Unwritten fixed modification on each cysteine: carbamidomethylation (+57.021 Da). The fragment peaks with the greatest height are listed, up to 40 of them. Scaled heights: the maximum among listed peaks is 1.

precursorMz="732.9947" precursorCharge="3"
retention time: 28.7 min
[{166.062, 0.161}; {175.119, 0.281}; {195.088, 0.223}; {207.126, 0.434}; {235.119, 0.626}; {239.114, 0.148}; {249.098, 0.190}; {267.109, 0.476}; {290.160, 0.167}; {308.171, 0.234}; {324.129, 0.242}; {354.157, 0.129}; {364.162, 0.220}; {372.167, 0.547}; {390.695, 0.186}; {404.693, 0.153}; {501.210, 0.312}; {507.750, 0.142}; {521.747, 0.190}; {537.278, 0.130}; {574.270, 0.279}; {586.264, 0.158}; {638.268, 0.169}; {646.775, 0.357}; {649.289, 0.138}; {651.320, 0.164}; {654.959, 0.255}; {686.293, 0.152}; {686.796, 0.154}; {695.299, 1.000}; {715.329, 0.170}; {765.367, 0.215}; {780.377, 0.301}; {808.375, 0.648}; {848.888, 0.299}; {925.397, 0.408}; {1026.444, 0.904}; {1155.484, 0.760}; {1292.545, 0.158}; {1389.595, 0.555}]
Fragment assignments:
y1 +R: 175.119
y4 +YQA: 537.278
y5 +N: 651.320
y6 +N: 765.367
y7 +C: 925.397
y8 +T: 1026.444
y9 +E: 1155.484
y10 +H: 1292.545
y10 2+: 646.775
y11 +P: 1389.595
y14 2+ +HGI: 848.888
y16 3+ +HE: 654.959
b3 +YAH: 372.167
b4 +E: 501.210
b5 +H: 638.268
b6 +G: 695.299
b7 +I: 808.375
b7 2+: 404.693
b9 2+ +PH: 521.747
b10 2+ +E: 586.264
y11-H2O 2+: 686.293
y11-NH3 2+: 686.796
b3-H2O: 354.157
a7: 780.377
int HG: 195.088
int PH-CO: 207.126
int PH: 235.119
int HE-CO: 239.114
int HE-H2O: 249.098
int HE: 267.109
int HGI: 308.171
int EHG: 324.129
int PHE: 364.162
Leading candidate: YAHEHGIPHETCNNYQAR
ID confidence: 99%
Elemental formula: C93H133N31O30S
Calculated mass: 2195.9555 Da
Share of listed intensity explained: 90%
Cleavages seen: 14 of 17
Protein match: Cathepsin Z-1 (cpz-1, G5EGP8)
Residues: 147-164
Organism: Caenorhabditis elegans
Residues whose order the peaks leave open: Y1-A2, Y15-A17

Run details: Species listed for the study: Caenorhabditis elegans and Homo sapiens. The protease here was trypsin. Acquisition details: instrument Q Exactive HF, fragmentation HCD.